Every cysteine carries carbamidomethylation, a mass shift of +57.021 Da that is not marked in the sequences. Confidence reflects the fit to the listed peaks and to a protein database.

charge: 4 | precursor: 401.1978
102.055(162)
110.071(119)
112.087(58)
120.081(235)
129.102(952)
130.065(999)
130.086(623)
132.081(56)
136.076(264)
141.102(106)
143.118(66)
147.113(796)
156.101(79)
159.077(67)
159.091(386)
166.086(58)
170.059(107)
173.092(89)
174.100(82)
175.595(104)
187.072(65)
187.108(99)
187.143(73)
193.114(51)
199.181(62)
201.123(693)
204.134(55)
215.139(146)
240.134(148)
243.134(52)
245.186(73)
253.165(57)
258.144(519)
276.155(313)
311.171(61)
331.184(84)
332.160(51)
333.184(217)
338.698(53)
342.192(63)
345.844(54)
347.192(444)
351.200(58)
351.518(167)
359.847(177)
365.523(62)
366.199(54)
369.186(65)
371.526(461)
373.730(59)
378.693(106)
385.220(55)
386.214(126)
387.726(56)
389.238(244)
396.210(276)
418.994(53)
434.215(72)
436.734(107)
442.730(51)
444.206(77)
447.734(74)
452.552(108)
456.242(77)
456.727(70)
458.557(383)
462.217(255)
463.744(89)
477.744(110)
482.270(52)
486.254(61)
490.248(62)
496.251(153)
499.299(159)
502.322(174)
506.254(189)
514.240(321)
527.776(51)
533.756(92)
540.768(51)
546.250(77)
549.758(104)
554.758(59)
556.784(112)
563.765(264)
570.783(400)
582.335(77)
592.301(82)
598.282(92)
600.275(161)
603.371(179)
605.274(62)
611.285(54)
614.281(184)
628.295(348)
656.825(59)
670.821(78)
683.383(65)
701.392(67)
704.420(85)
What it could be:
1) DIRSYRYWDAEK (prob. 99%)
Formula: C72H104N20O22
Calculated monoisotopic mass: 1600.7634 Da
Precursor mass error: -0.8 ppm
Explained intensity: 46%
Bond coverage: 9 of 11
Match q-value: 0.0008
Protein match: Aspartate aminotransferase, cytoplasmic (GOT1, P17174)
Species: Homo sapiens
Fragment ions: 147.113 y1, 276.155 y2, 347.192 y3, 174.100 y3++, 462.217 y4, 458.557 y10+++, 496.251 y11+++, 385.220 b3, 193.114 b3++, 396.210 b6++, 477.744 b7++, 570.783 b8++, 628.295 b9++, 129.102 y1-H2O, 130.086 y1-NH3, 258.144 y2-H2O, 444.206 y4-H2O, 600.275 y9-H2O++, 201.123 a2, 102.055 imm E, 112.087 imm R-NH3, 136.076 imm Y, 159.091 imm W

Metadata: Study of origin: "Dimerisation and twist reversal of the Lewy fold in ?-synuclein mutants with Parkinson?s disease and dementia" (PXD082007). The biological material was derived from Homo sapiens. Sarkosyl-insoluble pellets dissolved in hexafluoroisopropanol, dried, reduced/alkylated in urea, digested with Lys-C then trypsin, desalted on C18/Poros R3 stage tips; label-free LC-MS/MS on Q Exactive Plus Orbitrap. Sample conditions: material: brain; extract: sarkosyl-insoluble fraction; method: label-free LC-MS/MS, Q Exactive Plus. Proteolysis was carried out with trypsin. MS/MS fragmentation: HCD.